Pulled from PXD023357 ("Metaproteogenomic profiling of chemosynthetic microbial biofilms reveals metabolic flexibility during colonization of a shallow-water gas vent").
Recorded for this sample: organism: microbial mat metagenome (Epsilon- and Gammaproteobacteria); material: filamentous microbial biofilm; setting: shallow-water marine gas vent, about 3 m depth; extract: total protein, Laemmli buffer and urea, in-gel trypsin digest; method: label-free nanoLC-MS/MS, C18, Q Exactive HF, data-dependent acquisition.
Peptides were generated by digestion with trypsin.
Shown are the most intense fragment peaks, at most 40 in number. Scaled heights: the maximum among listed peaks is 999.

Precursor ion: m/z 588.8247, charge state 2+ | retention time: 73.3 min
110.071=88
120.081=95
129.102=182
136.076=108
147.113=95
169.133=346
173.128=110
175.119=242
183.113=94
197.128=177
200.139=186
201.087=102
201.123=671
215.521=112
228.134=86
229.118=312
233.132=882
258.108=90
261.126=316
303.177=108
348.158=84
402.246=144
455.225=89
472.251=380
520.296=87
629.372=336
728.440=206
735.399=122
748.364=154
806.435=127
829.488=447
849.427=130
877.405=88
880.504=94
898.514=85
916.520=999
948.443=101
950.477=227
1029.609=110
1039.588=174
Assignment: M[+15.9949]LSTVNIVQR
Posterior probability: 99%
Modifications: oxidation on M1
Molecular formula: C49H89N15O16S
Precursor error: +1.4 ppm
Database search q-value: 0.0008
Order taken from the database: N6-I7
Fragment matches:
* 175.119 = y1
* 303.177 = y2
* 402.246 = y3
* 629.372 = y5
* 728.440 = y6
* 829.488 = y7
* 916.520 = y8
* 1029.609 = y9
* 261.126 = b2
* 348.158 = b3
* 898.514 = y8-H2O
* 197.128 = b2-CH4SO
* 233.132 = a2
* 173.128 = internal LS-CO
* 183.113 = internal LS-H2O
* 200.139 = internal NI-CO
* 201.123 = internal LS
* 228.134 = internal NI